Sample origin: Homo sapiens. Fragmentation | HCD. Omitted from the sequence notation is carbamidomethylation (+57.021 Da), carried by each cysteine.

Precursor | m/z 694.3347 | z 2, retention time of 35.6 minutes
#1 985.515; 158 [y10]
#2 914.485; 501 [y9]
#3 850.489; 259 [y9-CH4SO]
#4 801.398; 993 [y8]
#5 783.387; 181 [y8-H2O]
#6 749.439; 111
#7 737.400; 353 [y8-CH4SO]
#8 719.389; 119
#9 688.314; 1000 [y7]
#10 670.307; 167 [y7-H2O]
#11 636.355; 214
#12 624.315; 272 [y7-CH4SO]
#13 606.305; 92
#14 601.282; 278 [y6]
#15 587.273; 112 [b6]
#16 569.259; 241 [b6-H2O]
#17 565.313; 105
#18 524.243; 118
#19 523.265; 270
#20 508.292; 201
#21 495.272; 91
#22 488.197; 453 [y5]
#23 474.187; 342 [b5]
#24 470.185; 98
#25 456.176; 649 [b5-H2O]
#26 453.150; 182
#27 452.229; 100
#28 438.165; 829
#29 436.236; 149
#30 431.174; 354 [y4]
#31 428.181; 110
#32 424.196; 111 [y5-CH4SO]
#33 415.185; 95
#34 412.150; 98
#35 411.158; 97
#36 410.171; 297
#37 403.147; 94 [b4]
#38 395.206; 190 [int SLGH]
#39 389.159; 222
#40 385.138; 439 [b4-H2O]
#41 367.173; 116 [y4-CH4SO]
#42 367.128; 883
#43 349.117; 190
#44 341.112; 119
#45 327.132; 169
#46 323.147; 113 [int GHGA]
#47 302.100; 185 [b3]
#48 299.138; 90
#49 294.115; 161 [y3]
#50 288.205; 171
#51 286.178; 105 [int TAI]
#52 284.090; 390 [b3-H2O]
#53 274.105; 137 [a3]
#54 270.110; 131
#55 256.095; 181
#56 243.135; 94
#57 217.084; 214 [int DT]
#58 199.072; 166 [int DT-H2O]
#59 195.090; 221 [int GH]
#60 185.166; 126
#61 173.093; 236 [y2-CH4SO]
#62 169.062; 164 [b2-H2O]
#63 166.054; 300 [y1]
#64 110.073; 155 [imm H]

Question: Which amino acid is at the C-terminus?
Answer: Methionine, i.e. M.

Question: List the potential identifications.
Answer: EGDTAILSLGHGAM(ox) [near certain]

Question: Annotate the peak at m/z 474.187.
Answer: m/z 474.187: b5, the first 5 residues (EGDTA), charge 1+.

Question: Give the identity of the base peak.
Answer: The peak at m/z 688.314 belongs to y7, i.e. the last 7 residues (SLGHGAM), charge 1+.

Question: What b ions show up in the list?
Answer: b3, b4, b5 and b6.